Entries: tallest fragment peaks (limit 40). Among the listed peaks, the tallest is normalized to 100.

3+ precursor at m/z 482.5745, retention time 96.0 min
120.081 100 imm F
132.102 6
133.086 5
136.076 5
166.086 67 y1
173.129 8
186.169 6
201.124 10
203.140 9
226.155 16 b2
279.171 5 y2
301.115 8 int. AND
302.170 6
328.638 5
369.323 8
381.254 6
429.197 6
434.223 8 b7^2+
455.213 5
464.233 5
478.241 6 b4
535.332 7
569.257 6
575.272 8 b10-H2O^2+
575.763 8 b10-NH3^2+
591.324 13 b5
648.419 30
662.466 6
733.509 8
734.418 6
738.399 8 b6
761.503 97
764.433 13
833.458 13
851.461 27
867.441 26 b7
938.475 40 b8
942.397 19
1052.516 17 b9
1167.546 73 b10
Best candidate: KPHDIFEANDLF (0.99)
Chemical formula: C67H96N16O20
Matched intensity: 55%
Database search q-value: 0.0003

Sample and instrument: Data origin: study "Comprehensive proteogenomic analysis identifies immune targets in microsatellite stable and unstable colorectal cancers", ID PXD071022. The sample under study is from Homo sapiens. The sample: material: primary tumor tissue (colon); clinical group: colorectal adenocarcinoma; extract: HLA class I peptides (W6/32 immunoprecipitation). Sample preparation did not include digestion with a protease. The measurements were made on Orbitrap Ascend.